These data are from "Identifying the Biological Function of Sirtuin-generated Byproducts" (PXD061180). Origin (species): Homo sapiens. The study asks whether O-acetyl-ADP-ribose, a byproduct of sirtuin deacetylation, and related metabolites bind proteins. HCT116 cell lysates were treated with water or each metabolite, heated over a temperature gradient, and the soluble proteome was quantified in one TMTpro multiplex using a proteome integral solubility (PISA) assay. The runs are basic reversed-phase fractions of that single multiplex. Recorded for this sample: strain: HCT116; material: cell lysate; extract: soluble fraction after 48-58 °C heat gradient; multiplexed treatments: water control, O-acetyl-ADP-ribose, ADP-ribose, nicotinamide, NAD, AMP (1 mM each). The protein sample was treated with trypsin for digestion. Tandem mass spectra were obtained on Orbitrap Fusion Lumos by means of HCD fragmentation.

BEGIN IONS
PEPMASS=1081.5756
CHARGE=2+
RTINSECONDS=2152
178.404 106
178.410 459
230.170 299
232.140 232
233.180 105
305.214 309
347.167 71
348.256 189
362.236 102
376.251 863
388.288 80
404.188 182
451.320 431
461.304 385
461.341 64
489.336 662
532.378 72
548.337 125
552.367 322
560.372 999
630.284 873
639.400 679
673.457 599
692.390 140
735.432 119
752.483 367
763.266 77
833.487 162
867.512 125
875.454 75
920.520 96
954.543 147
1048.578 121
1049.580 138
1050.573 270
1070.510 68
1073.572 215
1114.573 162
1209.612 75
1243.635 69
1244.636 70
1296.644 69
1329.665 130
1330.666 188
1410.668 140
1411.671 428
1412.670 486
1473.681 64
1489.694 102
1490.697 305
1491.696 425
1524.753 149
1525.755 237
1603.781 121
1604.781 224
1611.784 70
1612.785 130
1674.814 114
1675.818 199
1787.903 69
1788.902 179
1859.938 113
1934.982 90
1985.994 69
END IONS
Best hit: [+304.2071]-ALAIC[+57.0215]SQC[+57.0215]SDISTK[+304.2071] (prob. 99%)
Precursor mass error: -0.1 ppm; Protein match: RNA-binding protein RO60 (RO60, P10155); Residues: 95-108; Measured neutral mass: 2161.137 Da; Termini: one end was not made by the enzyme; Residues the ladder does not order: none
Peak assignments:
ion	m/z
whole tag	305.21
a1	348.26
b1	376.25
y1	451.32
a2	461.34
b2	489.34
a3	532.38
y2	552.37
b3	560.37
y3	639.40
b4	673.46
y4	752.48
b5	833.49
y5	867.51
b6	920.52
y6	954.54
b7	1048.58
b7 iso1	1049.58
y7	1114.57
y9	1329.67
y9 iso1	1330.67
b10	1410.67
y10	1489.69